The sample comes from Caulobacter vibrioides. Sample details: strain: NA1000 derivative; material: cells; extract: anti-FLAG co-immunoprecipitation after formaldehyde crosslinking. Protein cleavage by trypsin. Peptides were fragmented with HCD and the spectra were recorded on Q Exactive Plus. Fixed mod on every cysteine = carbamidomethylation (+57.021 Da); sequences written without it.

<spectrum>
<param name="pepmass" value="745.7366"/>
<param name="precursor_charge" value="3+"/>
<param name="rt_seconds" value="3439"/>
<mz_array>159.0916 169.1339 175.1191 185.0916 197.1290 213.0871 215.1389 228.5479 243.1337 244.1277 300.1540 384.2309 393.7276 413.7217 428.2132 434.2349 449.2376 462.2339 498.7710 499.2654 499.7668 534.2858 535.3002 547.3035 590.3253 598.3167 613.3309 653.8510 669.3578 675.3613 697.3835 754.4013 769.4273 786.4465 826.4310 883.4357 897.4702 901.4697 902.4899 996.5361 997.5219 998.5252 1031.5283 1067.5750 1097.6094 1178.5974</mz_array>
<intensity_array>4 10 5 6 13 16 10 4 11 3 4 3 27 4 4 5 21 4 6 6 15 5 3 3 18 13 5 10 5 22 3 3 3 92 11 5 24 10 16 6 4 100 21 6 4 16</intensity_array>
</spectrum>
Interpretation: LEGVAAGVEAVAAVPDPVGVATSR, 99%
Mods: none; Elemental formula: C97H163N27O33; Explained intensity: 69%; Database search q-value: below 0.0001; Measured neutral mass: 2234.188 Da; Residues the ladder does not order: L1-E2, V4-G7, A13-V14, P17-V18, G19-V20, A21-S23
Fragment matches: internal-VP-CO at 169.1339, y1 at 175.1191, internal-PD-CO at 185.0916, internal-VP at 197.1290, internal-PD at 213.0871, a2 at 215.1389, b2 at 243.1337, b3 at 300.1540, y8 2+ at 393.7276, y4 at 434.2349, y10 2+ at 499.7668, y6 at 590.3253, b7 at 598.3167, b8 at 697.3835, y8-NH3 at 769.4273, y8 at 786.4465, b9 at 826.4310, b10 at 897.4702, y9 at 901.4697, b11 at 996.5361, y10 at 998.5252, b12 at 1067.5750